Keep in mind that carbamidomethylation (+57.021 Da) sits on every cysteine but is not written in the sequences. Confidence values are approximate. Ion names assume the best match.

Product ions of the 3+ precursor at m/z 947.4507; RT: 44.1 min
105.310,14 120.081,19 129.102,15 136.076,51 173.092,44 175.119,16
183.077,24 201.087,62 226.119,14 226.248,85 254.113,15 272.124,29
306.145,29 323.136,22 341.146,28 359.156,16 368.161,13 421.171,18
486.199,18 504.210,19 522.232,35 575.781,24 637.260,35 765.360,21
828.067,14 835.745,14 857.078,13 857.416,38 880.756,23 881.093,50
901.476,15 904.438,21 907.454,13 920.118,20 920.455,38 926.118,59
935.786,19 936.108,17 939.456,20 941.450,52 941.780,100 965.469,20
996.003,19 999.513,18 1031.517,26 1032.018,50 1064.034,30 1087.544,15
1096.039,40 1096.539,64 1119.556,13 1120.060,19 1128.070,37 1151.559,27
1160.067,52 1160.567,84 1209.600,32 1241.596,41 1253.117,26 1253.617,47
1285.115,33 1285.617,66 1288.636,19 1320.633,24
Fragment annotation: y(1) +R = 175.119, y(4) +EM(ox)A = 522.232, y(5) +D = 637.260, y(6) +K = 765.360, y(8) +SL = 965.469, y(10)^2+ +GQ = 575.781, y(16)^2+ = 939.456, y(17)^2+ +L = 996.003, y(18)^2+ +A = 1031.517, y(19)^2+ +E = 1096.039, y(21)^2+ +YQ = 1241.596, y(22)^2+ +S = 1285.115, y(22)^3+ = 857.078, y(23)^2+ +A = 1320.633, y(23)^3+ = 880.756, y(24)^3+ +A = 904.438, b(2) +EA = 201.087, b(3) +A = 272.124, b(4) +S = 359.156, b(21)^2+ = 1160.067, y(8)-CH4SO = 901.476, y(16)-CH4SO^2+ = 907.454, y(18)-CH4SO^2+ = 999.513, y(19)-CH4SO^2+ = 1064.034, y(21)-CH4SO^2+ = 1209.600, y(22)-CH4SO^2+ = 1253.117, y(23)-CH4SO^2+ = 1288.636, b(2)-H2O = 183.077, b(3)-H2O = 254.113, b(4)-H2O = 341.146, b(5)-H2O = 504.210, a(2) = 173.092, parent-CH4SO^3+ = 926.118, parent-H2O^3+ = 941.450, parent-NH3^3+ = 941.780, internal YQE = 421.171, Imm-Y = 136.076, y(22)^3+ isotope = 857.416, y(23)^3+ isotope = 881.093, y(18)^2+ isotope = 1032.018, y(19)^2+ isotope = 1096.539, b(21)^2+ isotope = 1160.567, y(22)-CH4SO^2+ isotope = 1253.617, y(22)^2+ isotope = 1285.617
Proposed peptide: EAASYQEALARLEEEGQSLKDEM(ox)AR
Conf.: 0.99
Chemical formula: C117H190N34O46S; Calculated monoisotopic mass: 2839.3294 Da; Bond coverage: 14 of 24; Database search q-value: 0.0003; From protein: Glial fibrillary acidic protein (GFAP, P14136); Residues: 320-344; Taxon: Homo sapiens; Neutral mass: 2839.330 Da; Residues whose order the peaks leave open: Y5-Q6, A10-E15, G16-Q17, S18-L19, E22-A24

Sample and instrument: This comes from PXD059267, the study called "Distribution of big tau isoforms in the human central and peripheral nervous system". The material is from Homo sapiens. The sample: material: spinal cord. Digest: trypsin. Mass spectrometer Orbitrap Exploris 480, fragmentation HCD.